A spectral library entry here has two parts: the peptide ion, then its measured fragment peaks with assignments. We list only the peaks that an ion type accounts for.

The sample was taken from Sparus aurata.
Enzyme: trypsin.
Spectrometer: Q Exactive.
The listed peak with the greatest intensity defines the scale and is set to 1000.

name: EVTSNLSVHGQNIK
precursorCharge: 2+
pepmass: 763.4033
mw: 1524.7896
m/z;intensidade;atribuição
201.12;1000;a2
696.38;1000;y6
882.48;965;y8
229.12;678;b2
559.32;595;y5
312.15;476;b3-H2O
147.11;343;y1
795.45;336;y7
995.56;231;y9
129.10;219;y1-H2O
754.39;211;precursor-H2O++
977.55;195;y9-H2O
649.34;161;y12++
$$$$
Reliability: 99%

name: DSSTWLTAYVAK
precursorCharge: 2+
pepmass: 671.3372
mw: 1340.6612
m/z;intensidade;atribuição
136.08;1000;imm Y
765.45;968;y7
203.07;905;b2
652.36;872;y6
185.06;723;b2-H2O
218.15;678;y2
480.28;662;y4
951.53;637;y8
175.07;602;a2
$$$$
Reliability: 99%